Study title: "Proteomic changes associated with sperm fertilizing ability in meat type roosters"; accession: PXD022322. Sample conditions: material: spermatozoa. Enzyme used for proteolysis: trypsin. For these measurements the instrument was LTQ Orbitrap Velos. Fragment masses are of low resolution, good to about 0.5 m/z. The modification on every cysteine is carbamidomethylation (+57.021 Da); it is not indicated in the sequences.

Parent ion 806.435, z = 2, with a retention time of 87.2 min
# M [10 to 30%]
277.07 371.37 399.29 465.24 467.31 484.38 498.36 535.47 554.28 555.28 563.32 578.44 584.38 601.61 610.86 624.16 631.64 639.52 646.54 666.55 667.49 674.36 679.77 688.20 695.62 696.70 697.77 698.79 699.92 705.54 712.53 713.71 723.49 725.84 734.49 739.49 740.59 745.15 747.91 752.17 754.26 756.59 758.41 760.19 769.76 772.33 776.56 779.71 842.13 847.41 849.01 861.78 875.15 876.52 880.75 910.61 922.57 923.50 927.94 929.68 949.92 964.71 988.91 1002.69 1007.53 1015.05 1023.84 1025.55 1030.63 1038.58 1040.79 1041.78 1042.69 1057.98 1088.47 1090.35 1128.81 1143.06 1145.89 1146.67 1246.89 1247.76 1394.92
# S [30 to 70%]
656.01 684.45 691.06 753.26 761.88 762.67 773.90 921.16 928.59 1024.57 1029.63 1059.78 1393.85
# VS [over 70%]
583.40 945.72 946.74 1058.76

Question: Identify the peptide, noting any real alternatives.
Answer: LKEIVTNFLSTFEA
Assignment confidence: very strong, 99%
Other candidates: none

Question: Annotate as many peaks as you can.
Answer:
b3	371.37
y4	467.31
b4	484.38
y5	554.28
b5	583.40
b5 13C	584.38
b6-H2O	666.55
y6 or b6-NH3	667.49
b6	684.45
y8	928.59
y8 13C	929.68
b8	945.72
y9	1029.63
b9-H2O	1040.79
b9	1058.76
b9 13C	1059.78
y10 or b10-NH3	1128.81
b11	1246.89
b11 13C	1247.76
b12	1393.85
b12 13C	1394.92

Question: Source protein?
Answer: ATP synthase subunit alpha (ATP5F1AW, A0A8V0YK12), residues 606 to 619; number of other genes with the same peptide: 1.

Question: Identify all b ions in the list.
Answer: b3, b4, b5, b6, b8, b9, b11 and b12.